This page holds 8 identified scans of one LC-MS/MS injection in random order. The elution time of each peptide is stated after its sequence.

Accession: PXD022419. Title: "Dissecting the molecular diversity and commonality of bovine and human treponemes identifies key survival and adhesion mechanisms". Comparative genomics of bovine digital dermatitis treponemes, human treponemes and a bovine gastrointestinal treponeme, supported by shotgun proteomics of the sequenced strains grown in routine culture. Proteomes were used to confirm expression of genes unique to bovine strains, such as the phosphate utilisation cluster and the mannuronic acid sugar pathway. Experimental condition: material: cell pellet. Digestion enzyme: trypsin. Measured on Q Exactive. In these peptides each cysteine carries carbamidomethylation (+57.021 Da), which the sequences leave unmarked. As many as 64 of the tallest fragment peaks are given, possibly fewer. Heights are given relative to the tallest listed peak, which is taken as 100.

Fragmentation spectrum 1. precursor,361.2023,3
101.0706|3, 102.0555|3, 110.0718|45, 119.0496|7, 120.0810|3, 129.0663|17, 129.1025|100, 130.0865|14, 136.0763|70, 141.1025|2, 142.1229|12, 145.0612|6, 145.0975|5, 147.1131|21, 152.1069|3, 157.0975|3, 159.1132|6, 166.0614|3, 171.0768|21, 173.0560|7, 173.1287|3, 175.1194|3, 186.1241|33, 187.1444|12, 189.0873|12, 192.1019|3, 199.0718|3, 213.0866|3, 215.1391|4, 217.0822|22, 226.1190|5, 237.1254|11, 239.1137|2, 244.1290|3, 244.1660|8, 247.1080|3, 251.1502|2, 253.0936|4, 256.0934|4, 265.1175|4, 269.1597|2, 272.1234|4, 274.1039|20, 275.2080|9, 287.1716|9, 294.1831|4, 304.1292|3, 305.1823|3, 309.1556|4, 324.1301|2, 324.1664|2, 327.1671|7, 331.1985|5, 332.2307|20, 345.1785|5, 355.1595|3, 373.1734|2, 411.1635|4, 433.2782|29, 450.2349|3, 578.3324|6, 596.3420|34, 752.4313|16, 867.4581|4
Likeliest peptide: ITDGVYTGKK
Chance of being right: 99%
Peak identities: y(1)-H2O (129.10); y(1)-NH3 (130.09); Y immonium (136.08); y(1) (147.11); a(2) (187.14); b(2) (215.14); internal-TDG-H2O (256.09); internal-TGK-H2O (269.16); internal-DGV (272.12); internal-TDG (274.10); y(2) (275.21); internal-TGK (287.17); y(3) (332.23); internal-TDGV (373.17); y(4) (433.28); internal-YTGK (450.23); y(5)-H2O (578.33); y(5) (596.34); y(7) (752.43); y(8) (867.46)
Recorded at 19.2 min

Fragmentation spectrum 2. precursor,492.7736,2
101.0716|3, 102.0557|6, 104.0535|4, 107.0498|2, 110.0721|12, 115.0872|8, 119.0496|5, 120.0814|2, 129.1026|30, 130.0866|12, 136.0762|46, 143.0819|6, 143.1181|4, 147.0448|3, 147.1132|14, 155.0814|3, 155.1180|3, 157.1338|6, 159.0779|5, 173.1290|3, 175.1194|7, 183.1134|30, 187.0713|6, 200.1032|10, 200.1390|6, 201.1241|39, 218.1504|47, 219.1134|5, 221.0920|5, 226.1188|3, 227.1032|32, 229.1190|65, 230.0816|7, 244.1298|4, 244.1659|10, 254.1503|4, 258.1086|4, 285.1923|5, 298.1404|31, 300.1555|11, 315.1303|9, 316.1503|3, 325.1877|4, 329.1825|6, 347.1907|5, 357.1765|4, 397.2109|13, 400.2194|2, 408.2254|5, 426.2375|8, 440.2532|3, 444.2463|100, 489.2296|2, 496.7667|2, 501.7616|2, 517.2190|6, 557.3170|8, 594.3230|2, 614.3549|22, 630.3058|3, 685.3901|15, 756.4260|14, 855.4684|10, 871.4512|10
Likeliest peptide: LDAAGLPEAK
Chance of being right: 99%
Peak identities: E immonium (102.06); internal-AA-CO (115.09); y(1)-H2O (129.10); y(1)-NH3 (130.09); internal-AA (143.08); y(1) (147.11); internal-DA-CO (159.08); internal-DA (187.07); internal-AAG (200.10); y(2)-H2O (200.14); a(2) (201.12); y(2) (218.15); internal-PE (227.10); b(2) (229.12); internal-DAA (258.11); internal-PEA (298.14); b(3) (300.16); internal-DAAG (315.13); y(3)-H2O (329.18); y(3) (347.19); internal-GLPE (397.21); y(4)-H2O (426.24); y(4) (444.25); y(6) (614.35); y(7) (685.39); y(8) (756.43); y(9) (871.45)
Recorded at 33.8 min

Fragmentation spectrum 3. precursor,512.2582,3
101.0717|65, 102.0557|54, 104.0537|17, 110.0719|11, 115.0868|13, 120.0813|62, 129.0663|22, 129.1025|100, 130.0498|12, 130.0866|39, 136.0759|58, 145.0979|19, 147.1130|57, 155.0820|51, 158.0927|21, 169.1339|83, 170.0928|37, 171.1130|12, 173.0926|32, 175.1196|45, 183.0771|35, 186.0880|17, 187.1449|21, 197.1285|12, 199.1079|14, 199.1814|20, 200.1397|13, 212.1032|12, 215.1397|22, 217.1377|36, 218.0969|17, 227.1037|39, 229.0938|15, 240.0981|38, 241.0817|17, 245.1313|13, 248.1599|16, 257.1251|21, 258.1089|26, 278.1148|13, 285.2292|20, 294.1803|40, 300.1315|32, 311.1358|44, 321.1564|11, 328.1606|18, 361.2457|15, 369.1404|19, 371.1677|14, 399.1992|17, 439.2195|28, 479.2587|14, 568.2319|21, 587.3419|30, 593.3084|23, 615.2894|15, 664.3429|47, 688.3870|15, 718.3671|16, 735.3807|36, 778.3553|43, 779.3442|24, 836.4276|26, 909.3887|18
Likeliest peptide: EAQQELTAANNAFK
Chance of being right: 95%
Peak identities: Q immonium (101.07); a(1) (102.06); F immonium (120.08); y(1)-H2O (129.10); y(1)-NH3 (130.09); y(1) (147.11); a(2) (173.09); b(2)-H2O (183.08); internal-AAN (257.13); y(2) (294.18); internal-ANN (300.13); b(3)-H2O (311.14); internal-AQQ (328.16); internal-AANN (371.17); y(4) (479.26); b(5)-H2O (568.23); y(5) (593.31); y(6) (664.34); y(7) (735.38); y(8) (836.43)
Recorded at 38.7 min

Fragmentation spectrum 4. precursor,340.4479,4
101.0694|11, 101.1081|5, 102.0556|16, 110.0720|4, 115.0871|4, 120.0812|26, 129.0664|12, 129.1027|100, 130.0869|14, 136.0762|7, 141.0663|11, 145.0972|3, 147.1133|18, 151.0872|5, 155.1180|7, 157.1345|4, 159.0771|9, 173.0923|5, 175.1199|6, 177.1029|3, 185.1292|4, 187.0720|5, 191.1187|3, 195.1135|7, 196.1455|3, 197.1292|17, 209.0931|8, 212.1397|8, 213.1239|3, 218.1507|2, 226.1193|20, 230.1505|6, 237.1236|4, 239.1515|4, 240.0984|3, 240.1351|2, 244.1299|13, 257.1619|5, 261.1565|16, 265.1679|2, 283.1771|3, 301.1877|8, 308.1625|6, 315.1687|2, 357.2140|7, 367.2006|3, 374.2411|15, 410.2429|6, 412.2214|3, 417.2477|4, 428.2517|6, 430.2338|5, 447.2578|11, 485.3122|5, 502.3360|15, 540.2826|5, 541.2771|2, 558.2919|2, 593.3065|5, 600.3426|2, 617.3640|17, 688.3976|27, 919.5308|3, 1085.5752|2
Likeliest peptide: KTAEQIADKLNK
Chance of being right: 99%
Peak identities: a(1) (101.11); E immonium (102.06); y(1)-H2O (129.10); y(1)-NH3 (130.09); y(1) (147.11); b(2)-H2O (212.14); b(2)-NH3 (213.12); b(2) (230.15); y(2)-NH3 (244.13); y(2) (261.16); b(3)-H2O (283.18); b(3) (301.19); internal-ADK (315.17); y(3)-NH3 (357.21); y(3) (374.24); b(4)-H2O (412.22); internal-IADK (428.25); b(4) (430.23); y(4)-NH3 (485.31); y(4) (502.34); b(5)-H2O (540.28); b(5) (558.29); y(5)-NH3 (600.34); y(5) (617.36); y(6) (688.40)
Recorded at 21.6 min

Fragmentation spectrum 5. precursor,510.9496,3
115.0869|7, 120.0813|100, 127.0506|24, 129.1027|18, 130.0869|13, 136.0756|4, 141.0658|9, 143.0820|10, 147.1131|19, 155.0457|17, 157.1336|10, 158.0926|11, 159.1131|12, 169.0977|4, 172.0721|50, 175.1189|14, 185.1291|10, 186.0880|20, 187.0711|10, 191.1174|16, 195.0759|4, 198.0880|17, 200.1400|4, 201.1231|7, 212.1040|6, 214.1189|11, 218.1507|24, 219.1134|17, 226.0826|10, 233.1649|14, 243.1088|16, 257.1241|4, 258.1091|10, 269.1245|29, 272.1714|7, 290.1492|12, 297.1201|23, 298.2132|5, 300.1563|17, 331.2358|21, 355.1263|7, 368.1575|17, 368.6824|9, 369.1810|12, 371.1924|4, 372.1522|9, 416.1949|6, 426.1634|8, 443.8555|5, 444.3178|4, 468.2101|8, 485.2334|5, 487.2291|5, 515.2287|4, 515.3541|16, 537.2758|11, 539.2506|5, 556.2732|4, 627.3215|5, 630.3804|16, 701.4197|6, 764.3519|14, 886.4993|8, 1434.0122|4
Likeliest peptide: GNAAAFIANADALLAK
Chance of being right: 99%
Peak identities: internal-AA-CO (115.09); F immonium (120.08); y(1)-H2O (129.10); y(1)-NH3 (130.09); internal-AA (143.08); y(1) (147.11); b(2)-NH3 (155.05); internal-IA-CO (157.13); internal-NA-CO (158.09); b(2) (172.07); internal-IA (185.13); internal-NA (186.09); internal-AD (187.07); internal-AF-CO (191.12); y(2)-H2O (200.14); y(2)-NH3 (201.12); internal-AAA (214.12); y(2) (218.15); internal-AF (219.11); b(3)-NH3 (226.08); b(3) (243.11); internal-NAA (257.12); internal-ADA (258.11); internal-AAF (290.15); b(4)-NH3 (297.12); internal-ALL (298.21); internal-DAL (300.16); y(3) (331.24); b(5)-NH3 (368.16); internal-ADAL (371.19); internal-ANAD (372.15); y(4) (444.32); b(6)-NH3 (515.23); y(5) (515.35); b(7)-H2O (627.32); y(6) (630.38); y(7) (701.42); y(9) (886.50)
Recorded at 65.8 min

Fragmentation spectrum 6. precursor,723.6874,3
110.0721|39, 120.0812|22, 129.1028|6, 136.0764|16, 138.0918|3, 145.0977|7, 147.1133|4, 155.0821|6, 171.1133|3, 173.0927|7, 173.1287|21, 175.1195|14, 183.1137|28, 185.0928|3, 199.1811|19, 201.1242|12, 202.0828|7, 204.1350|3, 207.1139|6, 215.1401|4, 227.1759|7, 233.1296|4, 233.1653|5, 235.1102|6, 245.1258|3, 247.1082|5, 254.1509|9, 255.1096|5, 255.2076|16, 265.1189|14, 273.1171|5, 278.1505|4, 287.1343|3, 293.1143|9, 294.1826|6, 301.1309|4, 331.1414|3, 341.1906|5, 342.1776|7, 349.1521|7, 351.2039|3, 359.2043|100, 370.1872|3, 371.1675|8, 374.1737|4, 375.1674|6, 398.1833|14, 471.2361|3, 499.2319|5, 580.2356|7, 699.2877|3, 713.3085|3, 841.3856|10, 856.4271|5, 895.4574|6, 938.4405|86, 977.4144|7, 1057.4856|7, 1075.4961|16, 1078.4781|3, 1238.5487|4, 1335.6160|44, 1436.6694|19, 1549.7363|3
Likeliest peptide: VTANSFITPYHPGFYDPSR
Chance of being right: 99%
Peak identities: H immonium (110.07); F immonium (120.08); Y immonium (136.08); internal-TA-CO (145.10); internal-PG (155.08); internal-TA (173.09); a(2) (173.13); y(1) (175.12); b(2)-H2O (183.11); internal-PS (185.09); b(2) (201.12); internal-NS (202.08); internal-SF-CO (207.11); internal-IT (215.14); internal-SF (235.11); y(2)-NH3 (245.13); b(3)-H2O (254.15); internal-TAN (287.13); internal-YH (301.13); internal-NSF-H2O (331.14); y(3)-H2O (341.19); y(3)-NH3 (342.18); internal-NSF (349.15); y(3) (359.20); internal-PYH (398.18); internal-TPYH (499.23); y(7) (841.39); y(8) (938.44); y(9)-H2O (1057.49); y(9) (1075.50); y(10) (1238.55); y(11) (1335.62); y(12) (1436.67); y(13) (1549.74)
Recorded at 53.9 min

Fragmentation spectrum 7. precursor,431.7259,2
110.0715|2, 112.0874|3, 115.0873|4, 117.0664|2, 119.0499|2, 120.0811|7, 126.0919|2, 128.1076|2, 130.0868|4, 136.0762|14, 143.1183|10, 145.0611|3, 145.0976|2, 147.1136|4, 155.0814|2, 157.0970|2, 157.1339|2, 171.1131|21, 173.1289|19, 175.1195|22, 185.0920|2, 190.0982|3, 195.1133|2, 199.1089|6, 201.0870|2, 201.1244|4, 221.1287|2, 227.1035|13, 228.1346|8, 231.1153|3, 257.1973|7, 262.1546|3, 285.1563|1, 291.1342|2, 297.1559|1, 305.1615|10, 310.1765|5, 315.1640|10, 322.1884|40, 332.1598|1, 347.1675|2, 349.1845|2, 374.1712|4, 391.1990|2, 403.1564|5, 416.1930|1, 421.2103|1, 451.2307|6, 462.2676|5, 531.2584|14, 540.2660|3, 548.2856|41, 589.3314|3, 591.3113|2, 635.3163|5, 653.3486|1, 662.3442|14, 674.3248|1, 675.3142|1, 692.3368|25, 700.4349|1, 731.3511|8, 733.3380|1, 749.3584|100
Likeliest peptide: LGGSPEFR
Chance of being right: 99%
Peak identities: R-NH3 immonium (112.09); internal-GS-CO (117.07); F immonium (120.08); a(2) (143.12); internal-GS (145.06); internal-SP-CO (157.10); b(2) (171.11); y(1) (175.12); internal-SP (185.09); internal-PE-CO (199.11); internal-PE (227.10); b(3) (228.13); b(4)-H2O (297.16); y(2)-NH3 (305.16); b(4) (315.16); y(2) (322.19); internal-PEF (374.17); y(3) (451.23); y(4)-NH3 (531.26); y(4) (548.29); y(5) (635.32); y(6)-H2O (674.32); y(6)-NH3 (675.31); y(6) (692.34); y(7)-H2O (731.35); y(7) (749.36)
Recorded at 28.8 min

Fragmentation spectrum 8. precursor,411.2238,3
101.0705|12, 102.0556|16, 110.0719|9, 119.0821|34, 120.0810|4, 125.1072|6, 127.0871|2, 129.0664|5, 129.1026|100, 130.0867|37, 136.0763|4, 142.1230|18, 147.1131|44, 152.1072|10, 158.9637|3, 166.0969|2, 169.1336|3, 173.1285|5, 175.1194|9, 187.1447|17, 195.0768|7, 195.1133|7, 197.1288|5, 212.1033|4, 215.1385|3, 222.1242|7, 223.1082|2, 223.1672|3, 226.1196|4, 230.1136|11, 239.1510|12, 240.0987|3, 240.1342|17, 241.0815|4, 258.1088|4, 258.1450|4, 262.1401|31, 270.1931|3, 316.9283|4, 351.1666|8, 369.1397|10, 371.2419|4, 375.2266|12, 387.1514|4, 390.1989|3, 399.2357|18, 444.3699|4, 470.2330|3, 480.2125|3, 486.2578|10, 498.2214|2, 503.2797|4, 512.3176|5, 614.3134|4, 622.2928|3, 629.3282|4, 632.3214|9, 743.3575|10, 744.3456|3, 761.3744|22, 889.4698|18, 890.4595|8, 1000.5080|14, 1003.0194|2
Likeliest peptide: LTQKEEQLDK
Chance of being right: 99%
Peak identities: Q immonium (101.07); E immonium (102.06); y(1)-H2O (129.10); y(1)-NH3 (130.09); y(1) (147.11); a(2) (187.14); b(2)-H2O (197.13); b(2) (215.14); y(2) (262.14); internal-EEQ-H2O (369.14); y(3) (375.23); internal-EEQ (387.15); y(4)-NH3 (486.26); y(4) (503.28); y(5)-H2O (614.31); y(5) (632.32); y(6)-H2O (743.36); y(6)-NH3 (744.35); y(6) (761.37); y(7) (889.47); y(8)-NH3 (1000.51)
Recorded at 17.3 min